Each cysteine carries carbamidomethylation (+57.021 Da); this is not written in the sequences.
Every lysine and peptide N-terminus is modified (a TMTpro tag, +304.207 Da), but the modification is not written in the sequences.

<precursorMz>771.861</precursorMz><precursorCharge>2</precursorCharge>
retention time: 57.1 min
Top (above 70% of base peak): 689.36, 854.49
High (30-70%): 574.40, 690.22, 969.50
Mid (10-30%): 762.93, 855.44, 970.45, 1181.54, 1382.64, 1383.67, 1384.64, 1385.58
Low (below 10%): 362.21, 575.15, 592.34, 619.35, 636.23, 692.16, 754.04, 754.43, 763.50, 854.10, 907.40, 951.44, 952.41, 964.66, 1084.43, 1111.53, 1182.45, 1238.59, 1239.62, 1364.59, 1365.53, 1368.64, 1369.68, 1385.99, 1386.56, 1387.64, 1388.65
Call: GPDN[Deamidated]SMGFGAER - confident
PTMs: deamidation on N4; Molecular formula: C58[13C]7H100N16[15N]2O23S; Monoisotopic mass: 1541.7105 Da; Share of listed intensity explained: 78%; Bond coverage: 9 of 11; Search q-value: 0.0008; Source protein: Cold shock domain-containing protein E1 (CSDE1, O75534); Precursor neutral mass: 1541.707 Da; Order not shown by the fragments: S5-M6, G9-A10
Assigned peaks: {"636.23": "y6", "854.49": "y8", "969.50": "y9", "1084.43": "y10", "1181.54": "y11", "362.21": "b1", "574.40": "b3", "689.36": "b4", "907.40": "b6", "964.66": "b7", "1111.53": "b8", "1239.62": "b10", "1368.64": "b11", "619.35": "y6-NH3", "951.44": "y9-H2O", "762.93": "prec-H2O 2+", "690.22": "b4 isotope", "855.44": "y8 isotope", "970.45": "y9 isotope", "1182.45": "y11 isotope", "1369.68": "b11 isotope"}

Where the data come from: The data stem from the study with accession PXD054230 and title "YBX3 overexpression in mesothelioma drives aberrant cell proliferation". The sample material stems from Homo sapiens. Experimental condition: material: cultured cells; extract: OOPS interface (RNA-bound proteins); mixed conditions: mesothelioma patient-derived cell lines 7T, 8T, 13T and healthy primary control cells. Peptides were generated by digestion with trypsin. Mass spectrometer Orbitrap Fusion Lumos, fragmentation CID. Fragment m/z values are accurate only to about 0.5.